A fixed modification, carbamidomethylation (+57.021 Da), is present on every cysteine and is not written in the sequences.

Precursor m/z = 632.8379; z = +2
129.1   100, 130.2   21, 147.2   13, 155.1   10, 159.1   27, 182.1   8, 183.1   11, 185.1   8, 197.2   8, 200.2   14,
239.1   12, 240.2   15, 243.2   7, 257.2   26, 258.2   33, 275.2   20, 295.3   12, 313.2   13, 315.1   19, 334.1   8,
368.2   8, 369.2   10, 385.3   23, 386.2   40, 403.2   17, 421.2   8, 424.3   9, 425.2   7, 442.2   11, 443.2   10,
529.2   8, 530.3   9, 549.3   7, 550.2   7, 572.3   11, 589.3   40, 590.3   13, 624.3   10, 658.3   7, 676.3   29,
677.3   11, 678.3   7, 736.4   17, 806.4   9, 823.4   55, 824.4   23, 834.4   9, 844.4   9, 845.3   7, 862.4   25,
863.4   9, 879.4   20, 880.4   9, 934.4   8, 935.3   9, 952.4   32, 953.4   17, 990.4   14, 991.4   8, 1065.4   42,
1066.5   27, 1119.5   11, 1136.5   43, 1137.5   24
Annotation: 129.1: y1-H2O+, 147.2: y1+, 159.1: imm(W), 182.1: b2-H2O+, 183.1: b2-NH3+, 200.2: b2+, 257.2: y2-H2O+, 275.2: y2+, 295.3: b3-H2O+, 313.2: b3+, 385.3: y3-H2O+, 403.2: y3+, 424.3: b4-H2O+, 442.2: b4+, 529.2: b5+, 572.3: y4-NH3+, 589.3: y4+, 590.3: y4+ 13C, 658.3: b6-H2O+, 676.3: b6+, 677.3: b6+ 13C, 736.4: y5+, 806.4: y6-NH3+, 823.4: y6+, 824.4: y6+ 13C, 834.4: a7+, 844.4: b7-H2O+, 862.4: b7+, 863.4: b7+ 13C, 934.4: y7-H2O+, 935.3: y7-NH3+, 952.4: y7+, 953.4: y7+ 13C, 990.4: b8+, 991.4: b8+ 13C, 1065.4: y8+, 1066.5: y8+ 13C, 1119.5: y9-NH3+, 1136.5: y9+, 1137.5: y9+ 13C
Proposed peptide: KALESFWQQK
How sure: very high, 99%
Close rivals: nothing close
Mods: none
Molecular formula: C59H89N15O16
Precursor error: +0.1 ppm
Cleavages seen: 9 of 9
Protein's organism: Trichodesmium erythraeum
Order not shown by the fragments: none

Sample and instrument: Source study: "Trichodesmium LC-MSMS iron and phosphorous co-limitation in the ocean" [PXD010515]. Organism of origin: Trichodesmium erythraeum IMS101. Experimental condition: strain: IMS101. Cleaved with trypsin. Run on Orbitrap Fusion. Fragment tolerance: 0.5 m/z.